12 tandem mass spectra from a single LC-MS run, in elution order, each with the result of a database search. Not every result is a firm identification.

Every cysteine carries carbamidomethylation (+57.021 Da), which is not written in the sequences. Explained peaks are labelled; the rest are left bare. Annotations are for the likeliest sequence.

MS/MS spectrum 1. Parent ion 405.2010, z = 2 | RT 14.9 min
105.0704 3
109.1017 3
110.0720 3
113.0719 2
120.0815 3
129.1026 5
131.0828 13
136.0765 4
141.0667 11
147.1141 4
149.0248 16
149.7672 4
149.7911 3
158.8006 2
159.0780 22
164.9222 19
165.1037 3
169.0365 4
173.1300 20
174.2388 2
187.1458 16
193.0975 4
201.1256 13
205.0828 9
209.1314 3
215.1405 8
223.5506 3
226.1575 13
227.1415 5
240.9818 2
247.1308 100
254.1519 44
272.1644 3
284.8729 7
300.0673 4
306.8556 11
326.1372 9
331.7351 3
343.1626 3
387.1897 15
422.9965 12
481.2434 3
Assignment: unassigned

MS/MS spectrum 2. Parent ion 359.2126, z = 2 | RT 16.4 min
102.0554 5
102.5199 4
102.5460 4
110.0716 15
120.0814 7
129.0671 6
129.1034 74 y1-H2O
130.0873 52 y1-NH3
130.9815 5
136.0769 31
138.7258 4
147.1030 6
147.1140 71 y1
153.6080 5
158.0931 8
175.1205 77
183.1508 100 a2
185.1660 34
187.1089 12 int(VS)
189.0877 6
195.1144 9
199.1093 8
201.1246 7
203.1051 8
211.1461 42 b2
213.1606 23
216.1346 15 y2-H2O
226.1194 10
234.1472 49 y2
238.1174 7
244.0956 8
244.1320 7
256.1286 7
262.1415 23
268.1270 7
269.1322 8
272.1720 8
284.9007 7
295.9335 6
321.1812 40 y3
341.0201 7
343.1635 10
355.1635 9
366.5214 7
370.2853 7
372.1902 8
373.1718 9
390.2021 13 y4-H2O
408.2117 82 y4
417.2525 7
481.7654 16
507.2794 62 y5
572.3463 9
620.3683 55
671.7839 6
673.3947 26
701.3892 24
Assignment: LPVSSSK
Confidence: probable
Formula: C31H56N8O11
Theoretical neutral mass: 716.4069 Da
Intensity explained: 52%
Bonds covered: 5 of 6

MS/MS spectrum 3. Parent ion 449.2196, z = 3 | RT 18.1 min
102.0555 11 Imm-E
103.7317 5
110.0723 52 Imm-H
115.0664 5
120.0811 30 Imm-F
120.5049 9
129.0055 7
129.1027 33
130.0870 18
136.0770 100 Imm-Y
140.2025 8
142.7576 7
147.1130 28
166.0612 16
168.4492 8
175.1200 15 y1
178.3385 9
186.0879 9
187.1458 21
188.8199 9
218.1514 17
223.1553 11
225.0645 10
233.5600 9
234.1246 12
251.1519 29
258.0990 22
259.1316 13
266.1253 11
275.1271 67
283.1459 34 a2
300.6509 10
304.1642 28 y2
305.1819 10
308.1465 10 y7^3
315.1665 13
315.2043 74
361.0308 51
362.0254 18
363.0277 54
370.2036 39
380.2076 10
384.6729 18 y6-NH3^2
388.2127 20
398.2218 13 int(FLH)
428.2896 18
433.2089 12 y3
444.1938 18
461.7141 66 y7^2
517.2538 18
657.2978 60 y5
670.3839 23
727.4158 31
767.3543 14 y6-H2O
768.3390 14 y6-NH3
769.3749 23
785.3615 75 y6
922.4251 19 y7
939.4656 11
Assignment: YFLHQSHEER
Confidence: probable
Formula: C60H84N18O18
Theoretical neutral mass: 1344.6211 Da
Intensity explained: 40%
Bonds covered: 6 of 9
Probably co-isolated: HHIETGGGQLPAK [z=3] - y1 147.11, y2 218.15, b2 275.13, y3 315.20, b3 388.21, y4 428.29, b4 517.25, y8 727.42

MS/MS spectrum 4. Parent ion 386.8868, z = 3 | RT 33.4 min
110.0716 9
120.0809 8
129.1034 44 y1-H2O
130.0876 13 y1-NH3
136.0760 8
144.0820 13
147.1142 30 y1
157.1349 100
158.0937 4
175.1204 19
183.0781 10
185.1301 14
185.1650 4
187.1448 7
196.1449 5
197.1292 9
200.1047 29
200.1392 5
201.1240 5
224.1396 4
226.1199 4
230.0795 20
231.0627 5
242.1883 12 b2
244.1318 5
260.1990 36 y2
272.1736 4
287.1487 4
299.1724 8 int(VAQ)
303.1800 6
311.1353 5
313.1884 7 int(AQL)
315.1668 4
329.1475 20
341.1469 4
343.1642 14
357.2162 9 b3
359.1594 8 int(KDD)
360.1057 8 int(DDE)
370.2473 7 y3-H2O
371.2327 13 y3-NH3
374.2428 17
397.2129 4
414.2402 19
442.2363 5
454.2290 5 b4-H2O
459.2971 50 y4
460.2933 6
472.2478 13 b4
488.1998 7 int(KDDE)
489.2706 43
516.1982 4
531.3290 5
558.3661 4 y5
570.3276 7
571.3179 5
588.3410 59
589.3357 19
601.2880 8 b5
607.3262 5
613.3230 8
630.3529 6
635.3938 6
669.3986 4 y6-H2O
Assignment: LKDDEVAQLK
Confidence: confident
Formula: C50H87N13O18
Theoretical neutral mass: 1157.6292 Da
Intensity explained: 34%
Bonds covered: 7 of 9

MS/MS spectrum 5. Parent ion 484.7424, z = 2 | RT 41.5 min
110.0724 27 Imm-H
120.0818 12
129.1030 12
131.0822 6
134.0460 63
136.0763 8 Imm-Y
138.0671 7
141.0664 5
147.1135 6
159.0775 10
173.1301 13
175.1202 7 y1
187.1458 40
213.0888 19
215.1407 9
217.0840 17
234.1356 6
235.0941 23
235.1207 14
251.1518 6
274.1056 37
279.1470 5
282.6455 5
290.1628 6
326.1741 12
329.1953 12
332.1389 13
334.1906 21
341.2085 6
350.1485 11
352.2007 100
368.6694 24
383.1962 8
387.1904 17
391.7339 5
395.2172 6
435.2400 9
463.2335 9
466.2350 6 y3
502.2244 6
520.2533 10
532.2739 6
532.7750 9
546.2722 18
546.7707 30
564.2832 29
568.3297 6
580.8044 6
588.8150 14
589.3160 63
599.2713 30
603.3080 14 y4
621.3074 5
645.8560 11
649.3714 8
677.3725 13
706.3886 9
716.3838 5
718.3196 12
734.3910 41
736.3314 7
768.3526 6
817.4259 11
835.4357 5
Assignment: HEVHQYR
Confidence: probable
Formula: C42H61N15O12
Theoretical neutral mass: 967.4624 Da
Intensity explained: 6%
Bonds covered: 3 of 6

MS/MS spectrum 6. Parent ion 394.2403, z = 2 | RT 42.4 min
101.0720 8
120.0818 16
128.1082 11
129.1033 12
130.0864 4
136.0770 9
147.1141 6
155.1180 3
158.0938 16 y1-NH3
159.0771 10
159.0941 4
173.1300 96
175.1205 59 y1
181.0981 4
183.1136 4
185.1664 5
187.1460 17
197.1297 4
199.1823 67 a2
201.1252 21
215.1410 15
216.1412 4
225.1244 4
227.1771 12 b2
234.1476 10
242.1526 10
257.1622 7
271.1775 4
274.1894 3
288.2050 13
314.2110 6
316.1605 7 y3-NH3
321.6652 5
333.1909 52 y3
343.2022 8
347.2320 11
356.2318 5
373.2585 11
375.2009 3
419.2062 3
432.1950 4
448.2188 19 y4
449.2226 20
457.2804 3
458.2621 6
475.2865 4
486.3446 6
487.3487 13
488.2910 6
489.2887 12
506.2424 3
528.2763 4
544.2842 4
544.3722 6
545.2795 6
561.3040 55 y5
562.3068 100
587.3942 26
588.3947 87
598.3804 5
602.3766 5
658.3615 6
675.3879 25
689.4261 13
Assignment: LILDSAR
Confidence: possible

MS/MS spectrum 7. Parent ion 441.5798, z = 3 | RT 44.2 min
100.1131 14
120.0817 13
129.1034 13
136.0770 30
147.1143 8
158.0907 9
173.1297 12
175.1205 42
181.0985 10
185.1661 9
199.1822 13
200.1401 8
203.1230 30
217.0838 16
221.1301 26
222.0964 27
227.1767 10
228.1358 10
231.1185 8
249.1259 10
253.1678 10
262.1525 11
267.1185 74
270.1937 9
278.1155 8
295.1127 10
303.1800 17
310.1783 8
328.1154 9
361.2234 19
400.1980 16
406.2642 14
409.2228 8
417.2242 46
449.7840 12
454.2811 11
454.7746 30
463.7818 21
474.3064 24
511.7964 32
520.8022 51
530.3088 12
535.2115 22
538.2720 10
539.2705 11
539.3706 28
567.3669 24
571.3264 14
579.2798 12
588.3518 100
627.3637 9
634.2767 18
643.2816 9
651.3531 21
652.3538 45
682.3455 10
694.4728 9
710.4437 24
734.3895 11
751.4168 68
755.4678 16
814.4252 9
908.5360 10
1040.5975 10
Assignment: unknown

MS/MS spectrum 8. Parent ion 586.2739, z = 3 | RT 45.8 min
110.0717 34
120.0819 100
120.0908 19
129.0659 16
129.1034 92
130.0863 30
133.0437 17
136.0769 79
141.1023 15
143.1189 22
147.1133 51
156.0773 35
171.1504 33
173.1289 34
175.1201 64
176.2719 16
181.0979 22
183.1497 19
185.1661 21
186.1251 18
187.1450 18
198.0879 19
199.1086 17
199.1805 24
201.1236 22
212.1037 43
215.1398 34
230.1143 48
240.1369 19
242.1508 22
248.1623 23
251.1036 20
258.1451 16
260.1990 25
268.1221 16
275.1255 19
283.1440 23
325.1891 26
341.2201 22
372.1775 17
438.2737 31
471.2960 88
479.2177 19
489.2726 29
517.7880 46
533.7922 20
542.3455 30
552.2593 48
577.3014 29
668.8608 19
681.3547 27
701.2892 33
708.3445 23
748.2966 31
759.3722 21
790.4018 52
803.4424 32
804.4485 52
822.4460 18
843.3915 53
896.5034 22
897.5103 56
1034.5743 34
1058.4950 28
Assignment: not identified

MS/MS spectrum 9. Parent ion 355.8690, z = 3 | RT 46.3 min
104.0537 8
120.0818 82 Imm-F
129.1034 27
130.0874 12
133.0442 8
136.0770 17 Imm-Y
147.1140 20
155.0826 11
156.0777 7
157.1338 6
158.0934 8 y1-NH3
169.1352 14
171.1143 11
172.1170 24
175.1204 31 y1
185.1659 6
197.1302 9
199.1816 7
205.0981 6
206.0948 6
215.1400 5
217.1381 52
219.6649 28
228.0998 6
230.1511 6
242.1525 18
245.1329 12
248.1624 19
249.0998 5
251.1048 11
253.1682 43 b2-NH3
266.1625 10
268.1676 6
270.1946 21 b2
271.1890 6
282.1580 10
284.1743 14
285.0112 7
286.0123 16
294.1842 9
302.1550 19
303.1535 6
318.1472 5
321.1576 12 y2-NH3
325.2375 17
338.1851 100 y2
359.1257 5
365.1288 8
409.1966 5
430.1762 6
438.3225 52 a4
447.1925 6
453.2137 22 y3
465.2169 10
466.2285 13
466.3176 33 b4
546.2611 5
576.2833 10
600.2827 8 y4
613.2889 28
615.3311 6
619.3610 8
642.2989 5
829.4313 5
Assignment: IRPVFDYR
Confidence: confident
Formula: C50H76N14O12
Theoretical neutral mass: 1064.5767 Da
Intensity explained: 42%
Bonds covered: 5 of 7

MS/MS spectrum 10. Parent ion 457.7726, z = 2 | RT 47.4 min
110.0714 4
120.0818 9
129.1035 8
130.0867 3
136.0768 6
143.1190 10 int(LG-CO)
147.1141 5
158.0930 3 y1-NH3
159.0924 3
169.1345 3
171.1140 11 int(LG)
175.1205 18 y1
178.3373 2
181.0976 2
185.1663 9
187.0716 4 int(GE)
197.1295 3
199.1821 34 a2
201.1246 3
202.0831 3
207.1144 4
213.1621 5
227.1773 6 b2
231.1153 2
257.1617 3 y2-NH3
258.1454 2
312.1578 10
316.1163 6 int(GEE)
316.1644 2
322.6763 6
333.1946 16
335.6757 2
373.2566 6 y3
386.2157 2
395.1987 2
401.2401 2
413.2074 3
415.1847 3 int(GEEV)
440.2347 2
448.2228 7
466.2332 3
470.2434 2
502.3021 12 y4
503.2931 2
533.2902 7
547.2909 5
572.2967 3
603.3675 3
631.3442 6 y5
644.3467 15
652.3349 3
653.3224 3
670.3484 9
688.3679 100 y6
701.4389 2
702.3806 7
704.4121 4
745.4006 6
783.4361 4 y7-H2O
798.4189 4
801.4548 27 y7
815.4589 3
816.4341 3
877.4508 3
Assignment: LLGEEVVR
Confidence: confident
Formula: C40H71N11O13
Theoretical neutral mass: 913.5233 Da
Intensity explained: 54%
Bonds covered: 6 of 7

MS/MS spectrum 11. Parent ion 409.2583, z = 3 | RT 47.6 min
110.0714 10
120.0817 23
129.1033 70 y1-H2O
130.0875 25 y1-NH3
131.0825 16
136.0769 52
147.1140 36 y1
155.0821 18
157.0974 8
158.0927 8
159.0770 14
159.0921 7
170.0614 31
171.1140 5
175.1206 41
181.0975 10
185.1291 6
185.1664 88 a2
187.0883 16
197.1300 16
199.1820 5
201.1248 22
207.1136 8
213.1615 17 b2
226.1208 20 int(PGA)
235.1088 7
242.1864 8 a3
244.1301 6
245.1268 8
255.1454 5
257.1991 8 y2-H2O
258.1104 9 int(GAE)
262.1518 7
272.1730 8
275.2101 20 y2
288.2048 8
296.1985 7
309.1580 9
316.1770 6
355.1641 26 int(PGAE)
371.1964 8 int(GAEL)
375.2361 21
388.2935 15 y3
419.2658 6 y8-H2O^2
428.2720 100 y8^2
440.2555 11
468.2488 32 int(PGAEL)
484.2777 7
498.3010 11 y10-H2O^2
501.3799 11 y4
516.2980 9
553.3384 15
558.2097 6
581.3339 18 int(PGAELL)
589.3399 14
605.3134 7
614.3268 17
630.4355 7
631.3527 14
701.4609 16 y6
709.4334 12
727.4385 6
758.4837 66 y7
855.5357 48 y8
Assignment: LVGTPGAELLKK
Confidence: confident
Formula: C56H100N14O16
Theoretical neutral mass: 1224.7442 Da
Intensity explained: 55%
Bonds covered: 8 of 11

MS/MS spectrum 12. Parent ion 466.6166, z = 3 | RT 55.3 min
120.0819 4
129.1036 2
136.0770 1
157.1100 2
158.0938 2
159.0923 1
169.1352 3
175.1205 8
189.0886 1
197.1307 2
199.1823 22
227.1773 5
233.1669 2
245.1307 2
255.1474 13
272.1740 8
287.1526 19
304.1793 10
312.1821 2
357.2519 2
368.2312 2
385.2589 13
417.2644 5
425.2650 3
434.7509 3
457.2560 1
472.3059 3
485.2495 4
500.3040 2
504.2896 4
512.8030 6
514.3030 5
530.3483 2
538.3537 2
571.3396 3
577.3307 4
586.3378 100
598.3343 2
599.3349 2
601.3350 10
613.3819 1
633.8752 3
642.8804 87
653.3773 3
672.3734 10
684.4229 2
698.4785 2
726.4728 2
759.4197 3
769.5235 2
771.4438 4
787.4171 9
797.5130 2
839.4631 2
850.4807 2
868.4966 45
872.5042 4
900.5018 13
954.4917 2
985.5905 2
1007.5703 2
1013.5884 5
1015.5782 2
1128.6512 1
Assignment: unassigned

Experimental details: In terms of species, the sample is from Homo sapiens. Digestion enzyme: trypsin. Fragmentation by HCD; spectra measured on Orbitrap Fusion Lumos.